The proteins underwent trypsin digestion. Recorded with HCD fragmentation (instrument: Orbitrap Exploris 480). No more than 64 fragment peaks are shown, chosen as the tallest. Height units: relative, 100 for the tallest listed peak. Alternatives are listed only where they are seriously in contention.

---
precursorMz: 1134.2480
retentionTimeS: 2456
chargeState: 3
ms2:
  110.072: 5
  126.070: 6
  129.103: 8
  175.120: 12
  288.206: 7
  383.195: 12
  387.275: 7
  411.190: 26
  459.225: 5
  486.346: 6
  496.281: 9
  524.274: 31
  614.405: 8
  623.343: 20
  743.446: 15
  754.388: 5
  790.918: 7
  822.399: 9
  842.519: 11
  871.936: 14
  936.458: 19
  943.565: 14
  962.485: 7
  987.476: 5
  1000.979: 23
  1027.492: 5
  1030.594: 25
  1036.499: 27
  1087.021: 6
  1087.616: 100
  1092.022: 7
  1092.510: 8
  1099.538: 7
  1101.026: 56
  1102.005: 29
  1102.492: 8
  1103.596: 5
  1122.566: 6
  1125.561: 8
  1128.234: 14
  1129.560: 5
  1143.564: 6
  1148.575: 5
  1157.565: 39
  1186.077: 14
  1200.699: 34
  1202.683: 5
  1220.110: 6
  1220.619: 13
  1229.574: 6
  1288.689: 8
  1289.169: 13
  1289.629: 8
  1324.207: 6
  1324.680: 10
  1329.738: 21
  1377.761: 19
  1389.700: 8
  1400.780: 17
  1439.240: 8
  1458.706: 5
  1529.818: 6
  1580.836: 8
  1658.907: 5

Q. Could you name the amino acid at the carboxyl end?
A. That is arginine (R).

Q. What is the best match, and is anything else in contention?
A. (pyro)-QADLIVMAHHTKEGEVEEAEIGSTVEQVVLR
Match probability: 99%
Close rivals: -

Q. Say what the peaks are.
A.
immonium H: 110.072
y1: 175.120
y2: 288.206
a4: 383.195
y3: 387.275
b4: 411.190
y4: 486.346
a5: 496.281
b5: 524.274
y5: 614.405
b6: 623.343
y6: 743.446
b7: 754.388
b15++: 822.399
y7: 842.519
b16++: 871.936
b17++: 936.458
y8: 943.565
b9: 962.485
b18++: 1000.979
b19-H2O++: 1027.492
y9: 1030.594
b19++: 1036.499
y10: 1087.616
b20-H2O++: 1092.022
b20-NH3++: 1092.510
b10: 1099.538
b20++: 1101.026
p-H2O+++: 1128.234
b21-H2O++: 1148.575
b21++: 1157.565
b22++: 1186.077
y11: 1200.699
b23++: 1229.574
y12: 1329.738
y25++: 1389.700
y13: 1400.780
y26++: 1439.240
y14: 1529.818